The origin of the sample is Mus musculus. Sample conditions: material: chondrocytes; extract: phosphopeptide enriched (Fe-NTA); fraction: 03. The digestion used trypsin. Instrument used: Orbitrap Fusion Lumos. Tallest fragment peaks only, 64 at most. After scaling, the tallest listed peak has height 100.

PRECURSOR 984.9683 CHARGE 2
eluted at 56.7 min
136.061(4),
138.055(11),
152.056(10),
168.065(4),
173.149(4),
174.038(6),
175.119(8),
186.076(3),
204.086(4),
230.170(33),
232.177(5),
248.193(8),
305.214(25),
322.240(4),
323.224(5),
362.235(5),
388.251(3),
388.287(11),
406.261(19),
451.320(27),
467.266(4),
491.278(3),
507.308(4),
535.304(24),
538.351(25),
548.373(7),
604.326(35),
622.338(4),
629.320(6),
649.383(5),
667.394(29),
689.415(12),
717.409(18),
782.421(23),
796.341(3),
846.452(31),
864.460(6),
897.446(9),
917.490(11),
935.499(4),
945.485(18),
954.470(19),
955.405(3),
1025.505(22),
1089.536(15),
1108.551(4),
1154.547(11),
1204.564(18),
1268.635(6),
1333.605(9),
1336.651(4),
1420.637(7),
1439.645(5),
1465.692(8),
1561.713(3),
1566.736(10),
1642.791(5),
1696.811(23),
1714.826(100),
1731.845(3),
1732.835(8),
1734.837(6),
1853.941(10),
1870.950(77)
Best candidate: (+304.21)-TES(+79.97)LEAGDDESK(+304.21)
Probability: 0.99
Modified residues: a TMTpro tag on the N-terminus, phosphorylation on S3 and a TMTpro tag on K12
Monoisotopic mass: 1967.9222 Da
Explained intensity: 46%
Cleavages seen: 10 of 11
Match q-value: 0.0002
From protein: Zinc finger CCCH type containing 13 (Zc3h13, A0A2I3BPQ5)
Location: 1497-1508
Taxon: Mus musculus
Residues the ladder does not order: S3-L4
Labelled peaks: intact tag = 305.214; b(1) = 406.261; y(1) = 451.320; a(2) = 507.308; b(2) = 535.304; y(2) = 538.351; b(3)-H3PO4 = 604.326; y(3)-H2O = 649.383; y(3) = 667.394; b(4)-H3PO4 = 717.409; y(4) = 782.421; b(5)-H3PO4 = 846.452; y(5) = 897.446; b(6)-H3PO4 = 917.490; y(6) = 954.470; y(7) = 1025.505; b(8)-H3PO4 = 1089.536; y(8) = 1154.547; b(9)-H3PO4 = 1204.564; b(10)-H3PO4 = 1333.605; y(10)-H3PO4 = 1336.651; b(11)-H3PO4 = 1420.637; y(11)-H3PO4 = 1465.692